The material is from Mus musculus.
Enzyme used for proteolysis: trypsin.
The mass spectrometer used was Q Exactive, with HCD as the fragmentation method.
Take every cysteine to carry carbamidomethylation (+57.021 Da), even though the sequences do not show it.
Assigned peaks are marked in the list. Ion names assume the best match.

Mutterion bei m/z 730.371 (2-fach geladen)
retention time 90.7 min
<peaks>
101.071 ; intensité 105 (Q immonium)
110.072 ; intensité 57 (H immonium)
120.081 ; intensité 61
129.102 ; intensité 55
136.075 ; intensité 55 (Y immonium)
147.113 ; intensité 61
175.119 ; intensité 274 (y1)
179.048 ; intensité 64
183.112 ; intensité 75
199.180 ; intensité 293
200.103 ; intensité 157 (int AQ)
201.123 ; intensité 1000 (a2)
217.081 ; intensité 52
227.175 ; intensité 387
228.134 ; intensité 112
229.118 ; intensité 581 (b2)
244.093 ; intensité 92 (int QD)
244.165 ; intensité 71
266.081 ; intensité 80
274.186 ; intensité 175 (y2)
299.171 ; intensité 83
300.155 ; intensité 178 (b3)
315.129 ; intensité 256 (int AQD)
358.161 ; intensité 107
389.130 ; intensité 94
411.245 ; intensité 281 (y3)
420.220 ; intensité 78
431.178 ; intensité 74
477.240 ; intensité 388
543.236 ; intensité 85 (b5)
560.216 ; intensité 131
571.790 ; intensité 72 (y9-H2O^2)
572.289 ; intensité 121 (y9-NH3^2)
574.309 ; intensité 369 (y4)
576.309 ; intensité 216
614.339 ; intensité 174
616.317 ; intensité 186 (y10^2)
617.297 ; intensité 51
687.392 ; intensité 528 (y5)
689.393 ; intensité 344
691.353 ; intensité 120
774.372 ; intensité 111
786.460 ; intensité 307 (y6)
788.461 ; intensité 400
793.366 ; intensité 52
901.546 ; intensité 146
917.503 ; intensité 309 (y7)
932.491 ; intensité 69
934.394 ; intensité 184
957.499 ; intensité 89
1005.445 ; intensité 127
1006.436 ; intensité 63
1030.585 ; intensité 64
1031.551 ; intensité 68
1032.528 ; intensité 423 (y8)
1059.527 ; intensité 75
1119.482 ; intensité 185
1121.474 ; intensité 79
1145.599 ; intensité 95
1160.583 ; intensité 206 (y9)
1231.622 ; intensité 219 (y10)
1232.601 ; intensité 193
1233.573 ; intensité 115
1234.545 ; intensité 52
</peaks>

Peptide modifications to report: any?
No, none.

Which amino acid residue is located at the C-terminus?
It is arginine (R).

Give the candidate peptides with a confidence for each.
  DIAQDMVLYHVR - 99%
Probable second peptide in the scan: SDIDEIVLVGGSTR (2+), giving 420.220 (y4), 431.178 (b4), 477.240 (y5), 560.216 (b5), 576.309 (y6), 689.393 (y7), 788.461 (y8), 901.546 (y9), 1030.585 (y10)